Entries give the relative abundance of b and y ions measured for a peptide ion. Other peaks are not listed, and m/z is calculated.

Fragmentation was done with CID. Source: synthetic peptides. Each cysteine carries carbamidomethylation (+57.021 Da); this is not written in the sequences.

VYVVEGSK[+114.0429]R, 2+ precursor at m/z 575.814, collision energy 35
MZ=690.35|INT=999 [y5]
MZ=561.31|INT=969 [y4]
MZ=789.42|INT=919 [y6]
MZ=263.14|INT=639 [b2]
MZ=362.21|INT=569 [b3]
MZ=888.49|INT=549 [y7]
MZ=444.75|INT=420 [y7++]
MZ=461.28|INT=190 [b4]
MZ=504.29|INT=160 [y3]
MZ=526.28|INT=120 [y8++]
MZ=590.32|INT=120 [b5]
MZ=417.26|INT=90 [y2]
MZ=395.21|INT=50 [y6++]
MZ=976.51|INT=50 [b8]
MZ=647.34|INT=40 [b6]
MZ=175.12|INT=30 [y1]
MZ=345.68|INT=20 [y5++]
MZ=734.37|INT=20 [b7]
MZ=1051.55|INT=10 [y8]

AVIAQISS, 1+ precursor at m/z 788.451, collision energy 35
MZ=596.38|INT=999 [b6]
MZ=683.41|INT=410 [b7]
MZ=483.29|INT=240 [b5]
MZ=355.23|INT=60 [b4]
MZ=618.35|INT=60 [y6]
MZ=505.26|INT=50 [y5]
MZ=284.20|INT=40 [b3]
MZ=434.22|INT=30 [y4]

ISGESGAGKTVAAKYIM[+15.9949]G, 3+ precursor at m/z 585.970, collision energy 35
MZ=778.39|INT=999 [y16++]
MZ=821.91|INT=659 [y17++]
MZ=769.39|INT=629 [y7]
MZ=565.30|INT=270 [b13++]
MZ=485.26|INT=260 [y9++]
MZ=767.42|INT=220 [b16++]
MZ=685.36|INT=200 [y14++]
MZ=494.26|INT=170 [b11++]
MZ=698.35|INT=170 [y6]
MZ=529.78|INT=130 [b12++]
MZ=641.84|INT=120 [y13++]
MZ=549.30|INT=100 [y10++]
MZ=749.88|INT=80 [y15++]
MZ=577.82|INT=60 [y11++]
MZ=627.32|INT=60 [y5]
MZ=888.44|INT=60 [b10]
MZ=201.12|INT=50 [b2]
MZ=385.20|INT=50 [y7++]
MZ=444.72|INT=50 [b10++]
MZ=787.39|INT=50 [b9]
MZ=387.19|INT=40 [b4]
MZ=499.22|INT=40 [y4]
MZ=531.24|INT=40 [b6]
MZ=629.34|INT=40 [b14++]
MZ=868.46|INT=40 [y8]
MZ=987.51|INT=40 [b11]
MZ=223.07|INT=30 [y2]
MZ=434.73|INT=30 [y8++]
MZ=602.28|INT=30 [b7]
MZ=336.16|INT=20 [y3]
MZ=613.33|INT=20 [y12++]
MZ=659.30|INT=20 [b8]
MZ=969.51|INT=20 [y9]
MZ=474.22|INT=10 [b5]
MZ=840.93|INT=10 [b17++]

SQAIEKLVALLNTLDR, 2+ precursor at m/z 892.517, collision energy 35
MZ=1014.59|INT=999 [y9]
MZ=915.53|INT=989 [y8]
MZ=1127.68|INT=859 [y10]
MZ=844.49|INT=529 [y7]
MZ=869.51|INT=480 [b8]
MZ=731.40|INT=450 [y6]
MZ=770.44|INT=400 [b7]
MZ=1384.82|INT=370 [y12]
MZ=1255.77|INT=360 [y11]
MZ=618.32|INT=350 [y5]
MZ=1053.63|INT=230 [b10]
MZ=1166.71|INT=230 [b11]
MZ=940.55|INT=200 [b9]
MZ=784.97|INT=180 [y14++]
MZ=1609.92|INT=150 [b15]
MZ=287.14|INT=110 [b3]
MZ=529.26|INT=100 [b5]
MZ=504.28|INT=70 [y4]
MZ=400.22|INT=60 [b4]
MZ=628.39|INT=60 [y11++]
MZ=657.36|INT=60 [b6]
MZ=749.45|INT=60 [y13++]
MZ=849.00|INT=60 [y15++]
MZ=1497.90|INT=60 [y13]
MZ=692.91|INT=40 [y12++]
MZ=1280.76|INT=40 [b12]
MZ=1568.94|INT=40 [y14]
MZ=290.15|INT=20 [y2]
MZ=403.23|INT=20 [y3]
MZ=1381.80|INT=20 [b13]
MZ=1494.89|INT=20 [b14]
MZ=470.78|INT=10 [b9++]
MZ=640.88|INT=10 [b12++]
MZ=747.95|INT=10 [b14++]

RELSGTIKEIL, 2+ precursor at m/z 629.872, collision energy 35
MZ=564.32|INT=999 [b10++]
MZ=507.78|INT=759 [b9++]
MZ=757.42|INT=579 [b7]
MZ=885.52|INT=250 [b8]
MZ=502.32|INT=80 [y4]
MZ=644.34|INT=70 [b6]
MZ=1014.56|INT=60 [b9]
MZ=399.24|INT=50 [b3]
MZ=486.27|INT=40 [b4]
MZ=443.26|INT=30 [b8++]
MZ=543.29|INT=30 [b5]
MZ=245.19|INT=20 [y2]
MZ=286.15|INT=20 [b2]
MZ=615.41|INT=20 [y5]
MZ=374.23|INT=10 [y3]

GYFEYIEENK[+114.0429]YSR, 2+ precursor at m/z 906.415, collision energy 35
MZ=1039.48|INT=999 [y7]
MZ=1152.56|INT=579 [y8]
MZ=781.40|INT=450 [y5]
MZ=1315.63|INT=320 [y9]
MZ=796.37|INT=250 [y11++]
MZ=660.27|INT=190 [b5]
MZ=773.35|INT=190 [b6]
MZ=425.21|INT=180 [y3]
MZ=667.35|INT=170 [y4]
MZ=497.20|INT=100 [b4]
MZ=722.84|INT=100 [y10++]
MZ=1387.62|INT=100 [b10]
MZ=658.32|INT=80 [y9++]
MZ=910.44|INT=80 [y6]
MZ=1031.44|INT=80 [b8]
MZ=1550.68|INT=80 [b11]
MZ=1444.67|INT=70 [y10]
MZ=368.16|INT=50 [b3]
MZ=877.90|INT=50 [y12++]
MZ=1637.71|INT=50 [b12]
MZ=262.15|INT=30 [y2]
MZ=1145.48|INT=30 [b9]
MZ=576.79|INT=10 [y8++]
MZ=694.31|INT=10 [b10++]

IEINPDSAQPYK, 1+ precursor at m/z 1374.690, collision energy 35
MZ=905.44|INT=999 [y8]
MZ=1132.56|INT=819 [y10]
MZ=693.36|INT=769 [y6]
MZ=968.47|INT=609 [b9]
MZ=1019.48|INT=330 [y9]
MZ=840.41|INT=170 [b8]
MZ=1228.58|INT=130 [b11]
MZ=407.23|INT=110 [y3]
MZ=606.32|INT=100 [y5]
MZ=535.29|INT=50 [y4]
MZ=808.38|INT=50 [y7]
MZ=682.34|INT=40 [b6]
MZ=1261.61|INT=40 [y11]
MZ=769.37|INT=30 [b7]
MZ=470.26|INT=20 [b4]
MZ=1065.52|INT=20 [b10]
MZ=567.31|INT=10 [b5]

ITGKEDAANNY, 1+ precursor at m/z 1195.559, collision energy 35
MZ=786.40|INT=999 [b8]
MZ=1014.49|INT=999 [b10]
MZ=900.44|INT=629 [b9]
MZ=981.43|INT=629 [y9]
MZ=715.36|INT=589 [b7]
MZ=644.33|INT=480 [b6]
MZ=529.30|INT=200 [b5]
MZ=1082.47|INT=150 [y10]
MZ=924.41|INT=90 [y8]
MZ=400.26|INT=50 [b4]
MZ=796.31|INT=50 [y7]
MZ=667.27|INT=30 [y6]
MZ=481.20|INT=20 [y4]
MZ=552.24|INT=20 [y5]